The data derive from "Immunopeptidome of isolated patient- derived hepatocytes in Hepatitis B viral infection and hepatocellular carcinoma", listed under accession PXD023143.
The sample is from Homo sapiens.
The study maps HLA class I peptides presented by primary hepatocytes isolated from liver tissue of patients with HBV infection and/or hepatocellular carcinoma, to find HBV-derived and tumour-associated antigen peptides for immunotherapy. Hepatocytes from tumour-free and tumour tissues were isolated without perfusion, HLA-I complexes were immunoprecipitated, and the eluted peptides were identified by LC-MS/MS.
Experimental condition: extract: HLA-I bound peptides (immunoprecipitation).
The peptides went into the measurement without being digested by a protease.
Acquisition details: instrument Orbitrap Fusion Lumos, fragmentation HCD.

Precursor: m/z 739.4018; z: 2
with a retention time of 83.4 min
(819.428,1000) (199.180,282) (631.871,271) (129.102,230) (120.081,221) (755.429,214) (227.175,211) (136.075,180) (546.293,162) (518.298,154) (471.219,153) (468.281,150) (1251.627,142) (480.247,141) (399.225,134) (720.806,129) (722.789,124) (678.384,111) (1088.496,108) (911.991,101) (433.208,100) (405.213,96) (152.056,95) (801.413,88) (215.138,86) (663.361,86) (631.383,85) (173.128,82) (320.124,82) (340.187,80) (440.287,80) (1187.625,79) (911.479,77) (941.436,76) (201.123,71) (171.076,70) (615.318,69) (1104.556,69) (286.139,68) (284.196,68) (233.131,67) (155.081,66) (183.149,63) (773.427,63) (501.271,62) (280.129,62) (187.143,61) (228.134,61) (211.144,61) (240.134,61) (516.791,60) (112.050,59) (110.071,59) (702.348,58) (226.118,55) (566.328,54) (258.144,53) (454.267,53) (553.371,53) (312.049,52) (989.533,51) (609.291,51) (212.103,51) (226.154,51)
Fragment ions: 480.25 [y4]; 609.29 [y5]; 819.43 [y7]; 989.53 [y9]; 1104.56 [y10]; 1251.63 [y11]; 227.18 [b2]; 546.29 [b5]; 755.43 [y7-CH4SO]; 801.41 [y7-H2O]; 1187.63 [y11-CH4SO]; 199.18 [a2]; 518.30 [a5]; 286.14 [internal-DGI]; 320.12 [internal-FDG]; 340.19 [internal-PLE]; 433.21 [internal-LFDG]; 468.28 [internal-PLEK]; 615.32 [internal-PLEKM[Oxidation]]; 702.35 [internal-PLEKM[Oxidation]S]; 120.08 [Imm-F]
Top candidate: ILFDGIPLEKM[Oxidation]SV
Conf.: very strong, 99%
Mass error: -0.5 ppm | Intensity explained: 48% | Backbone bonds with an ion: 7 of 12 | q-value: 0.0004